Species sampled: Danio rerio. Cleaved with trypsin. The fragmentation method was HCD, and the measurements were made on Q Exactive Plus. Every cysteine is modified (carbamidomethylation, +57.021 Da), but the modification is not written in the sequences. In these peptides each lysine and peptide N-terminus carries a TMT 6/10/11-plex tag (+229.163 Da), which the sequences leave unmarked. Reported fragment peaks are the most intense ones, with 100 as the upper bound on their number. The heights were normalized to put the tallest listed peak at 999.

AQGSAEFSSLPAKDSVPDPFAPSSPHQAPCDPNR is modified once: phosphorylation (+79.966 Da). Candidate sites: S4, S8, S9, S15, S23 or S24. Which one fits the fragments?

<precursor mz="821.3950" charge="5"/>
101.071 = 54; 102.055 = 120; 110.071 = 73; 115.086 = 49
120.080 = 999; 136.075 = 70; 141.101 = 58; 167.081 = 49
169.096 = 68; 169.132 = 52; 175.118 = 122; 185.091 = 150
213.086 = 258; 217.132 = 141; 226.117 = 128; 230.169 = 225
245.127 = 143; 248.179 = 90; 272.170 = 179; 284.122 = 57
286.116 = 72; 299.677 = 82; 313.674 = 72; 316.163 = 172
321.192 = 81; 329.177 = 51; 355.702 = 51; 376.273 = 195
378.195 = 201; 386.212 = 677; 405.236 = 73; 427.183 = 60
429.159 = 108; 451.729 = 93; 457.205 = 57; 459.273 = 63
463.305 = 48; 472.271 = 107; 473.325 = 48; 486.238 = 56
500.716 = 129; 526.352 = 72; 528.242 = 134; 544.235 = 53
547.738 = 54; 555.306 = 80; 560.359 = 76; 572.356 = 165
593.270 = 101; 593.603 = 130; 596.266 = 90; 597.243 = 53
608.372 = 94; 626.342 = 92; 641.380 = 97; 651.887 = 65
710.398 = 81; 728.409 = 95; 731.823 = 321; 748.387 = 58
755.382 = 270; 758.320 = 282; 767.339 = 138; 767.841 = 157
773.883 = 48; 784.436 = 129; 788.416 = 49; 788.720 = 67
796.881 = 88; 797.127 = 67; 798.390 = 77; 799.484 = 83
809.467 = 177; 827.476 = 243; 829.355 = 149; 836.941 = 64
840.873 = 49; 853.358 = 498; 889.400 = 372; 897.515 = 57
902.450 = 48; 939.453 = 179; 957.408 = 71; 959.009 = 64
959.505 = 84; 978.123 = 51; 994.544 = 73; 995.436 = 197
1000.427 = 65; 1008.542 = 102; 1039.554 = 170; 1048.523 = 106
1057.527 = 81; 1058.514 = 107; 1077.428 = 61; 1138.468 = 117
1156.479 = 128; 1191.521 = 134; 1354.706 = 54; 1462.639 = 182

So it is S4: AQGS[+79.9663]AEFSSLPAKDSVPDPFAPSSPHQAPCDPNR. The fragment evidence, b6+ at 853.358 and b7+ at 1000.427, agrees with S4 but not with S8. When tested against b6+ at 853.358 and b7+ at 1000.427, the placement at S4 holds and the placement at S9 does not. It is S4, and not S15, that fits b6+ at 853.358, y24+++ at 939.453 and b7+ at 1000.427.

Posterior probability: 0.99
Interpreted peaks: [(120.080, "imm. F"), (386.212, "y3+"), (853.358, "b6+"), (889.400, "y16++"), (731.823, "y13++"), (758.320, "y6+"), (755.382, "b6-H3PO4+"), (213.086, "internal-PD"), (827.476, "internal-PAKDSV"), (230.169, "intact tag"), (995.436, "y18++"), (1462.639, "y13+"), (939.453, "y24+++"), (316.163, "internal-PFA"), (767.841, "y14++ isotope"), (185.091, "internal-PS"), (829.355, "y7+"), (245.127, "internal-PF"), (217.132, "internal-PF-CO"), (767.339, "y14++"), (528.242, "internal-PDPFA"), (1191.521, "y10+"), (593.603, "y16+++ isotope"), (1156.479, "b9-H2O+"), (175.118, "y1+"), (102.055, "imm. E"), (1048.523, "b16-H2O++"), (1008.542, "b16-H3PO4++"), (593.270, "y16+++"), (641.380, "internal-PAKD"), (728.409, "internal-PAKDS"), (626.342, "b5-H3PO4+"), (596.266, "y10++"), (959.505, "b15-H3PO4++ isotope"), (1057.527, "b16++"), (555.306, "b4-H3PO4+"), (110.071, "imm. H"), (526.352, "internal-PAK"), (957.408, "y8+"), (169.096, "internal-PA"), (1000.427, "b7+"), (959.009, "b15-H3PO4++"), (141.101, "internal-PA-CO"), (457.205, "internal-PDPF"), (547.738, "y9++"), (101.071, "imm. Q"), (167.081, "internal-PS-H2O"), (840.873, "y15++"), (902.450, "b7-H3PO4+")]